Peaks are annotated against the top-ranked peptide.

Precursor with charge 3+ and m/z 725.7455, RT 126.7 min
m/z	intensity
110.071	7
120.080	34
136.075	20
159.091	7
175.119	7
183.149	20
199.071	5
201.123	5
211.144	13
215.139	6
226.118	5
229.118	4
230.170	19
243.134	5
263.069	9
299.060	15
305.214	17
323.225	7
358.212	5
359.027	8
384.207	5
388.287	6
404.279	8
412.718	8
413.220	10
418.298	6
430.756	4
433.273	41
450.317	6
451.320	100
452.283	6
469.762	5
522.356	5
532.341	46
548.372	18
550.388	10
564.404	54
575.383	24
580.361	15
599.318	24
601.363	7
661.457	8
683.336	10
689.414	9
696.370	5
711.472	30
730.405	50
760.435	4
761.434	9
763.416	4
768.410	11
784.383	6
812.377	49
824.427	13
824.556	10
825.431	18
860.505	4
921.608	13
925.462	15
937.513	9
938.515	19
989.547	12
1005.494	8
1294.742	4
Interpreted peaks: 451.320 y1+, 564.404 y2+, 711.472 y3+, 824.556 y4+, 921.608 y5+, 433.273 b1+, 532.341 b2+, 683.336 b3+, 812.377 b4+, 925.462 b5+, 784.383 a4+, 183.149 int(PL-CO), 211.144 int(PL), 215.139 int(EI-CO), 243.134 int(EI), 358.212 int(PLF), 120.080 imm. F, 305.214 tag ion
Peptide call: (tmtpro)-QVC(triox)EIIESPLFLK(tmtpro)
Conf.: very likely, 90%
Modified residues: a TMTpro tag on the N-terminus, trioxidation on C3 and a TMTpro tag on K13
Mass error: -0.3 ppm
Matched intensity: 50%
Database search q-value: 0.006
Source protein: COP9 signalosome complex subunit 6 (Cops6, O88545)
Location: 138-150
Protein's organism: Mus musculus

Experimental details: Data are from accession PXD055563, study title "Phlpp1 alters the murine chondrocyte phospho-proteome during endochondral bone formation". Source species: Mus musculus. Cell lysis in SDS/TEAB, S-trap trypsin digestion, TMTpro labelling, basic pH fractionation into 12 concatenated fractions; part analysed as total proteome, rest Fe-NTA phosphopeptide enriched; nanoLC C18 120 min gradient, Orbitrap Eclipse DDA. Sample conditions: material: chondrocytes; extract: total protein (unenriched); fraction: 07. Proteolysis: trypsin.